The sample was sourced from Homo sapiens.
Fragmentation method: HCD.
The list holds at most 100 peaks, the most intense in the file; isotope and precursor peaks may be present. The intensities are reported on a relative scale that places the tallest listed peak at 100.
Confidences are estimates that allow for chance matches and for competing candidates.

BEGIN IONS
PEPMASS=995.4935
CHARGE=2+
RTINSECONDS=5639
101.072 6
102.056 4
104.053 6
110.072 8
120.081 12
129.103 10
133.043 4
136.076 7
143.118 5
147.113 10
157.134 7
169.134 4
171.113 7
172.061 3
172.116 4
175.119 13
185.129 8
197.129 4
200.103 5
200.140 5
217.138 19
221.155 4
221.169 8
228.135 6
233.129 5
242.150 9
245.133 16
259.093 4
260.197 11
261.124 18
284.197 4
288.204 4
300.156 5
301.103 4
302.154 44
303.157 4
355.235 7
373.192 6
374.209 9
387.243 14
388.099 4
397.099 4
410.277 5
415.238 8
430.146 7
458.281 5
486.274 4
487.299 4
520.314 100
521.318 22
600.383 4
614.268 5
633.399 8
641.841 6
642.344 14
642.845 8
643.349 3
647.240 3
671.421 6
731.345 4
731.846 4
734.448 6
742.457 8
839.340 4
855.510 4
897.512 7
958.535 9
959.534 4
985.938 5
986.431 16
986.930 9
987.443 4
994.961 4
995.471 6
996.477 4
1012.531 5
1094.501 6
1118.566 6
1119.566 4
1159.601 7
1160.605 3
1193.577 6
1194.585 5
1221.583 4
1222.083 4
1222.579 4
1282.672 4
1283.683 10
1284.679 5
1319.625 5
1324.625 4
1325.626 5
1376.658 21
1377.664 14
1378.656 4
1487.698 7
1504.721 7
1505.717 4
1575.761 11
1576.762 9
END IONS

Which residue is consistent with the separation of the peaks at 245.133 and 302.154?
Delta = 57.021; match: glycine (G) (residue mass 57.021).

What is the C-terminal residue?
K (lysine).

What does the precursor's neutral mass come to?
With 1.00728 as the proton mass, (m/z − 1.00728) × 2 = 1988.972 Da.

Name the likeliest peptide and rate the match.
MLGLAQGC(+57.02)FDYTIPYIK (0.99)

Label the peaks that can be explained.
ion	m/z
imm Q	101.07
imm M	104.05
imm F	120.08
y1-H2O	129.10
imm C(cam)	133.04
imm Y	136.08
int(LG-CO)	143.12
y1	147.11
int(LA-CO)	157.13
int(LG)	171.11
int(LA)	185.13
int(AQ)	200.10
a2	217.14
int(PY-CO)	233.13
int(GLA)	242.15
b2	245.13
y2	260.20
int(PY)	261.12
int(LGL)	284.20
b3	302.15
b3 M+1	303.16
int(LGLA)	355.24
int(IPY)	374.21
a4	387.24
b4	415.24
a5	458.28
b5	486.27
y4	520.31
y4 M+1	521.32
y5	633.40
y6	734.45
y7	897.51
y8	1012.53
y9	1159.60
y9 M+1	1160.61
y10	1319.63
y11	1376.66
y11 M+1	1377.66
y11 M+2	1378.66
y12-NH3	1487.70
y12	1504.72
y12 M+1	1505.72
y13	1575.76
y13 M+1	1576.76

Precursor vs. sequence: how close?
From the calculated m/z, 995.4943, an error of -0.8 ppm follows.

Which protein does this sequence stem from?
Short/branched chain specific acyl-CoA dehydrogenase, mitochondrial (ACADSB, P45954), residues 301 to 317.

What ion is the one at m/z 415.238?
The ion observed at m/z 415.238 is b4. It represents the first 4 residues (MLGL), charge 1+.